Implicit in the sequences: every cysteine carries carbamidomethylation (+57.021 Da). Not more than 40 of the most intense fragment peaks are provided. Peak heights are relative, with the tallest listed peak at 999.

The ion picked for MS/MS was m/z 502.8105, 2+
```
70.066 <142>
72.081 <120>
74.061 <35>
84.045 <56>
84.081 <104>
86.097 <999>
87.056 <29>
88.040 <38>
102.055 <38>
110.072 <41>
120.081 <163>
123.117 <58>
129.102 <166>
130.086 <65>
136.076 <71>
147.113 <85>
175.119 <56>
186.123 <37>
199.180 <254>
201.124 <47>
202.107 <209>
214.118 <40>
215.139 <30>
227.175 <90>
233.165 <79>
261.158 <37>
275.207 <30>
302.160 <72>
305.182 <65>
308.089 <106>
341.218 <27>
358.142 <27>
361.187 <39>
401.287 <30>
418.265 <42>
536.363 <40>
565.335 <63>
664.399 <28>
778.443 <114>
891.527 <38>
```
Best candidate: LLNVFLSAK 99%
Modifications: none; Precursor error: -0.2 ppm; Matched intensity: 72%; Bond coverage: 7 of 8; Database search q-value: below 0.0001; Organism: Danio rerio; Precursor neutral mass: 1003.606 Da; Order not shown by the fragments: S7-A8
Interpreted peaks: 72.081 imm V; 84.081 imm K-17; 86.097 imm L/I; 87.056 imm N; 120.081 imm F; 129.102 y(1)-18; 130.086 y(1)-17; 147.113 y(1); 186.123 NV-28 internal; 199.180 a(2); 201.124 y(2)-17; 214.118 NV internal; 227.175 b(2); 233.165 FL-28 internal; 261.158 FL internal; 305.182 y(3); 341.218 b(3); 361.187 NVF internal; 418.265 y(4); 565.335 y(5); 664.399 y(6); 778.443 y(7); 891.527 y(8)

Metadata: The origin of the sample is Danio rerio. TCA precipitation, PreOmics iST tryptic digestion, C18 nanoLC (180 min gradient), Q Exactive Plus DDA top10 positive mode, label-free spectral counts. Experimental condition: material: whole brain homogenate. The proteins underwent trypsin digestion.